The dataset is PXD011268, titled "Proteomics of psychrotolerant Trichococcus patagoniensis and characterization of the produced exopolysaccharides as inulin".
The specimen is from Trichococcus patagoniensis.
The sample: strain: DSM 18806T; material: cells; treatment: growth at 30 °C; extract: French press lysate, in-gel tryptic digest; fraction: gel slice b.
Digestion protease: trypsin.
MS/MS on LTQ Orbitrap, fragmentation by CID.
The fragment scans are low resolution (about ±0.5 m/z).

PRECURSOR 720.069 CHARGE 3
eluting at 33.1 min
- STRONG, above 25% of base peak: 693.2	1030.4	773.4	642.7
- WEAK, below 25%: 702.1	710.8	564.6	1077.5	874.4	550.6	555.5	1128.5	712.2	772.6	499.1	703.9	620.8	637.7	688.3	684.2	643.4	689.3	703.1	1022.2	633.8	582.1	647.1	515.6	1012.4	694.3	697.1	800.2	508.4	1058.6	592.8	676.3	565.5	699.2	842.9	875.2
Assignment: KIAAQAVVM(ox)SIGVTPETSLAR [0.90]
PTMs: oxidation on M9
Molecular formula: C93H164N26O30S
Calculated monoisotopic mass: 2157.1827 Da
Intensity explained: 51%
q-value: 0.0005
Protein: NADPH-dependent 2,4-dienoyl-CoA reductase/sulfur reductase-like enzyme (C8U37_10848, A0A2T5IKY5)
Protein positions: 232-252
Protein's organism: Trichococcus patagoniensis
Measured neutral mass: 2157.185 Da
Residues whose order the peaks leave open: K1-S10, G12-V13, E16-R21
Identified fragments: 508.4 b10 2+ | 515.6 y10 2+ | 564.6 b11 2+ | 633.8 b13-H2O 2+ | 642.7 b13 2+ | 676.3 y6 | 693.2 b14 2+ | 773.4 y7 | 874.4 y8 | 1012.4 y10-H2O | 1030.4 y10 | 1128.5 b11